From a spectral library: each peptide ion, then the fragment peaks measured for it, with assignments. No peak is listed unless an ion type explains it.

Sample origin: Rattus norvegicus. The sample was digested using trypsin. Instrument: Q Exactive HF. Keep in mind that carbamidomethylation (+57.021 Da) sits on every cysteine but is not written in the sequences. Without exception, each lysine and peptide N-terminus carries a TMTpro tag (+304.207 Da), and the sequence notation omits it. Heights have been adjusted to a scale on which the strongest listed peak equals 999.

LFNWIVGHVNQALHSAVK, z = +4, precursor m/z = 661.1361
• 110.071	836 imm(H)
• 120.081	159 imm(F)
• 159.092	749 imm(W)
• 167.093	50 int(GH-CO)
• 195.088	76 int(GH)
• 294.156	108 int(VGH)
• 305.214	65 whole tag
• 418.298	220 b1
• 451.320	426 y1
• 550.388	261 y2
• 565.367	183 b2
• 621.425	315 y3
• 679.410	999 b3
• 708.457	565 y4
• 827.506	100 y5-H2O
• 837.494	260 a4
• 845.516	386 y5
• 865.489	819 b4
• 958.601	101 y6
• 978.573	293 b5
• 1029.638	70 y7
• 1077.642	149 b6
• 1134.664	183 b7
• 1243.727	110 a8
• 1271.730	333 b8
• 1370.800	268 b9
• 1484.833	168 b10
• 1507.867	170 y11
• 1564.888	361 y12
• 1584.898	67 a11
• 1595.870	49 b11-NH3
• 1612.891	329 b11
• 1645.938	104 y13-H2O
• 1663.956	425 y13
• 1666.902	63 b12-NH3
• 1683.928	533 b12
• 1769.016	54 a13
• 1777.042	62 y14
• 1797.012	233 b13
• 1934.070	52 b14
• 2003.092	72 b15-H2O
• 2641.514	294 p
Certainty: 99%

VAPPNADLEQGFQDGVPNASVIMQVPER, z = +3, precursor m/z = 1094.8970
• 120.081	79 imm(F)
• 175.119	83 y1
• 186.087	24 int(NA)
• 212.103	73 int(PN)
• 244.092	30 int(QD)
• 276.134	24 int(FQ)
• 283.140	88 int(PNA)
• 297.119	20 int(EQG-H2O)
• 301.114	40 int(NAD)
• 309.156	25 int(PPN)
• 315.128	21 int(EQG)
• 333.156	32 int(QGF)
• 370.172	35 int(PNAS)
• 372.187	30 int(NASV)
• 376.288	43 a1
• 380.193	32 y6 2+
• 384.187	42 y3-NH3
• 398.165	22 int(PNAD)
• 401.214	329 y3
• 404.282	212 b1
• 448.182	24 int(GFQD)
• 469.240	40 int(PNASV)
• 475.319	559 b2
• 495.219	144 int(PPNAD)
• 500.282	103 y4
• 572.372	66 b3
• 582.324	41 int(PNASVI)
• 608.303	34 int(PPNADL)
• 628.341	74 y5
• 759.381	180 y6
• 783.468	107 b5
• 854.505	127 b6
• 872.465	172 y7
• 952.505	24 b7-NH3
• 969.531	398 b7
• 1058.565	102 y9
• 1082.616	178 b8
• 1129.602	66 y10
• 1193.645	21 b9-H2O
• 1211.658	173 b9
• 1243.645	35 y11
• 1322.696	19 b10-NH3
• 1323.677	38 y12-NH3
• 1340.698	999 y12
• 1378.723	57 b11-H2O
• 1396.738	295 b11
• 1496.788	73 y14
• 1543.808	35 b12
• 1611.815	45 y15
• 1739.871	19 y16
• 1942.974	24 b16
Certainty: 99%

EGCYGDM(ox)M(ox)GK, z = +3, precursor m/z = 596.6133
• 136.076	765 imm(Y)
• 263.069	71 int(DM(ox))
• 305.214	258 whole tag
• 320.091	105 int(GDM(ox))
• 336.119	118 int(YGD)
• 434.257	221 b1
• 451.320	539 y1
• 490.330	59 y2-H2O
• 491.278	178 b2
• 508.341	999 y2
• 591.378	261 y3-CH4SO
• 623.314	215 a3
• 651.309	963 b3
• 655.377	340 y3
• 738.412	59 y4-CH4SO
• 786.377	187 a4
• 802.412	89 y4
• 814.372	230 b4
• 853.440	66 y5-CH4SO
• 871.393	189 b5
• 986.420	668 b6
Certainty: 99%

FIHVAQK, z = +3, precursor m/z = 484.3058
• 110.071	999 imm(H)
• 209.140	31 int(HV-CO)
• 237.135	24 int(HV)
• 251.150	11 int(IH)
• 305.214	56 whole tag
• 424.288	40 a1
• 451.319	180 y1
• 452.282	367 b1
• 537.372	84 a2
• 561.369	39 y2-H2O
• 562.351	90 y2-NH3
• 565.366	946 b2
• 579.378	136 y2
• 633.387	17 y3-NH3
• 650.415	362 y3
• 674.430	107 a3
• 702.425	532 b3
• 749.484	99 y4
• 773.498	24 a4
• 801.494	73 b4
• 872.530	48 b5
• 886.542	40 y5
• 1000.588	13 b6
• 1450.899	15 p
Certainty: 99%